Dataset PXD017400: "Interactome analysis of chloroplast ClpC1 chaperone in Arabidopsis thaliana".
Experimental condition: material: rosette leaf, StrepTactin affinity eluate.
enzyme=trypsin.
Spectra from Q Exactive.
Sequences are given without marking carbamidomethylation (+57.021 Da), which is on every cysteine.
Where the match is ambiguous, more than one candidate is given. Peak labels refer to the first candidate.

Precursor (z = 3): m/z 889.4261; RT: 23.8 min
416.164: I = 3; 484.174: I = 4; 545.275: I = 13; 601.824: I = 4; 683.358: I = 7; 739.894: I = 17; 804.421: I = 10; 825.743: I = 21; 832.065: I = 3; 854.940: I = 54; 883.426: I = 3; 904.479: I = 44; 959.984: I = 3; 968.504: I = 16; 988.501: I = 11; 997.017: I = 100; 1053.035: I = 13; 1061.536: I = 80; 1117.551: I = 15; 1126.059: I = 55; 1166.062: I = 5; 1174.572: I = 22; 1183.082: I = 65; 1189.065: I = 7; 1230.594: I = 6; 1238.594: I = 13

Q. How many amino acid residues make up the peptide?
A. Residues: 22.

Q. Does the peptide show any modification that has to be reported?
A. Yes, list acetylation on the N-terminus.

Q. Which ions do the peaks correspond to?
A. 545.275 [y9++], 601.824 [y10++ +I], 683.358 [y11++ +Y], 739.894 [y12++ +L], 804.421 [y13++ +E], 854.940 [y14++ +T], 904.479 [y15++ +V], 968.504 [y16++ +Q], 997.017 [y17++ +G], 1061.536 [y18++ +E], 1126.059 [y19++ +E], 1183.082 [y20++ +N], 416.164 [b3+ +[+42.0106]-MQN], 959.984 [y16-NH3++], 988.501 [y17-NH3++], 1053.035 [y18-NH3++], 1117.551 [y19-NH3++], 1174.572 [y20-NH3++], 1238.594 [y21-NH3++], 883.426 [p-H2O+++]

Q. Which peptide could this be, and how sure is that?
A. [+42.0106]-MQNEEGQVTELYIPRKCSATNR
Confidence: 99%
Other candidates: n/a

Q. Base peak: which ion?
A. m/z 997.017 is assigned as y17++, that is, the last 17 residues (GQVTELYIPRKCSATNR), charge 2+.

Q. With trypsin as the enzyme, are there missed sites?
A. Total missed: 2 (after R15 and K16).

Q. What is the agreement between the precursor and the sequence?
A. Theory gives m/z 889.4269; the error is then -0.9 ppm.

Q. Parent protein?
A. Small ribosomal subunit protein eS21y (RPS21C, Q3E902), residues 1 to 22.